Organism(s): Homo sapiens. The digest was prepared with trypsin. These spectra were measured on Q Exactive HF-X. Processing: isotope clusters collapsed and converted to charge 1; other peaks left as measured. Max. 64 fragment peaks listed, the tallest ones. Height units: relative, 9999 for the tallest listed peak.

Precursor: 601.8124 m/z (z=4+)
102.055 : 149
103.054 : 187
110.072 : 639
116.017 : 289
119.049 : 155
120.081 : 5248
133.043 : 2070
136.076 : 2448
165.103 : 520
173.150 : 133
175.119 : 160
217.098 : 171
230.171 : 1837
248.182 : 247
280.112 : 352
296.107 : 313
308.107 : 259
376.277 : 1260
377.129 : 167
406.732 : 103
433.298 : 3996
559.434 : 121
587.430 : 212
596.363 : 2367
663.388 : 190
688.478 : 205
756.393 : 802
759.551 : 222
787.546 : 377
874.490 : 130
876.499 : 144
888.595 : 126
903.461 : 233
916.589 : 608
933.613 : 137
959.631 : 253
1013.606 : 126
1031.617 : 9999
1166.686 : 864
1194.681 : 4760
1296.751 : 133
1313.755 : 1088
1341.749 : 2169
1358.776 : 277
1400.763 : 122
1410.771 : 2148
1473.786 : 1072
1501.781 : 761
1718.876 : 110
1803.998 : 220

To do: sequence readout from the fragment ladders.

Neutral mass 2403.220 Da (precursor m/z 601.8124, 4+).

We read the y series from the C-terminus, starting from water plus a proton (19.018):
y1 376.277: +357.259 = K(+229.16)
y2 433.298: +57.021 = G
y3 596.363: +163.065 = Y
y4 756.393: +160.030 = C(+57.02)
y5 903.461: +147.068 = F
Final y -> MH+: 1500.77 = an open gap

b-ion ladder, read starting at the N-terminus, from a single proton (1.007):
b1 587.430: +586.423 = K(+229.16) with the terminal +229.16
b2 688.478: +101.048 = T
b3 787.546: +99.068 = V
b4 916.589: +129.043 = E
b5 1031.617: +115.028 = D
b6 1194.681: +163.064 = Y
b7 1341.749: +147.068 = F
b8 1501.781: +160.032 = C(+57.02)

The peptide comes out as [TMT6plex]-K[TMT6plex]TVEDYFC[Carbamidomethyl]FC[Carbamidomethyl]YGK[TMT6plex], calculated mass 2403.221 Da.

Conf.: 99%
Matched peaks: {"imm(E)": 102.06, "imm(F)": 120.08, "imm(C(cam))": 133.04, "imm(Y)": 136.08, "cleaved tag": 230.17, "int FC[Carbamidomethyl]-CO": 280.11, "int FC[Carbamidomethyl]": 308.11, "y1+": 376.28, "y2+": 433.30, "a1+": 559.43, "b1+": 587.43, "y3+": 596.36, "b2+": 688.48, "y4+": 756.39, "a3+": 759.55, "b3+": 787.55, "a4+": 888.60, "y5+": 903.46, "b4+": 916.59, "b5-H2O+": 1013.61, "b5+": 1031.62, "a6+": 1166.69, "b6+": 1194.68, "a7+": 1313.76, "b7+": 1341.75, "a8+": 1473.79, "b8+": 1501.78}